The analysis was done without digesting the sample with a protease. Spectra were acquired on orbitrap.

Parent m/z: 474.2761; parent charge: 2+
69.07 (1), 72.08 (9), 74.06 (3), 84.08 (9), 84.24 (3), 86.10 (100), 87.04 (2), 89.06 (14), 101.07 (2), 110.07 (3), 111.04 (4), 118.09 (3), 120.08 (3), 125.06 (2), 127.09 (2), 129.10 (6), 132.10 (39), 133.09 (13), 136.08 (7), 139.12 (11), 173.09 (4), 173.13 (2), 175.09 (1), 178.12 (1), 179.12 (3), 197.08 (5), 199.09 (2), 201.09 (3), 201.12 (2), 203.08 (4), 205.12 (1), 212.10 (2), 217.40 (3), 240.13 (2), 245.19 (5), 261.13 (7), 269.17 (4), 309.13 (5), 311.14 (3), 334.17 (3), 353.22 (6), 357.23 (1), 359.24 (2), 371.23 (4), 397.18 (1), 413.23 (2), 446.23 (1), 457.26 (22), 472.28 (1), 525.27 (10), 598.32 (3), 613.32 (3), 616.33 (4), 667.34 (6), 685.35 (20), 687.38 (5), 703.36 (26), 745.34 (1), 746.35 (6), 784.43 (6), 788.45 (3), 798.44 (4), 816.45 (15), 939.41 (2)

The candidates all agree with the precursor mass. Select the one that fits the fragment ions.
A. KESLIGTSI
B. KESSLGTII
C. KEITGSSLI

Option C, KEITGSSLI. How many b and y ions does each candidate match? 2 for A, 4 for B and 7 for C.

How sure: 99%
Identified fragments: 86.10 is imm(L/I), 132.10 is y1, 703.36 is b7, 685.35 is b7-H2O, 816.45 is b8, 84.08 is imm(K-NH3), 353.22 is b3-H2O, 245.19 is y2, 371.23 is b3, 616.33 is b6, 798.44 is b8-H2O, 788.45 is a8, 598.32 is b6-H2O, 74.06 is imm(T), 201.12 is internal SL, 173.13 is internal SL-CO, 240.13 is b2-H2O, 472.28 is b4